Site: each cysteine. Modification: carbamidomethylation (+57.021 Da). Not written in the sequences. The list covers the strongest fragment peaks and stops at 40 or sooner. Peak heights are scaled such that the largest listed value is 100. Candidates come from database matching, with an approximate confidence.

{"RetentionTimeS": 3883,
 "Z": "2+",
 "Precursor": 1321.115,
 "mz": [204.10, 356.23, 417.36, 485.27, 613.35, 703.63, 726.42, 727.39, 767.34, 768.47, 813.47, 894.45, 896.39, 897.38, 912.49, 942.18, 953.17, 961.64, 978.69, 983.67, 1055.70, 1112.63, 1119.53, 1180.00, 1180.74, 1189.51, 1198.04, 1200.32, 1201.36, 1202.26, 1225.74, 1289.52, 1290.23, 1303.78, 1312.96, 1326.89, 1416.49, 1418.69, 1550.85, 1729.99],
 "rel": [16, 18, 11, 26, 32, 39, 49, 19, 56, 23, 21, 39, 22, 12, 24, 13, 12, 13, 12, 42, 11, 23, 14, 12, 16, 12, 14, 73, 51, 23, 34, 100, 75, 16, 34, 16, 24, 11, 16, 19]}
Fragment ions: y7 767.34; y8 +E 896.39; y13 1416.49; y16 +AEI 1729.99; b3 +AFH 356.23; b4 +E 485.27; b5 +Q 613.35; b6 +L 726.42; b7 +S 813.47; b8 +V 912.49; b9 +A 983.67; b10 +E 1112.63; b11 +I 1225.74; b12 +T 1326.89; b8-H2O 894.45; b6 isotope 727.39; y7 isotope 768.47; y8 isotope 897.38
Top candidate: AFHEQLSVAEITNSAFEPASM(ox)M(ox)AK 99%
Modified residues: oxidation on M21 and oxidation on M22 | Explained intensity: 45% | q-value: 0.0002 | Residues whose order the peaks leave open: A1-H3, N13-F16, P18-K24

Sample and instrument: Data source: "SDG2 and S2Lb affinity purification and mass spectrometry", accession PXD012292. The sample under study is from Arabidopsis thaliana. Affinity purification-mass spectrometry was used to identify proteins interacting with the Arabidopsis histone H3K4 methyltransferase SDG2 and the COMPASS-like subunit S2Lb. Immunoprecipitates from myc-SDG2 and S2Lb-GFP expressing seedlings were compared with wild-type seedling controls across biological replicates. Sample conditions: material: seedlings; time: 10 days old. The protease here was trypsin. Instrument: Orbitrap Fusion. Low-resolution MS/MS; allow 0.5 m/z on fragment masses.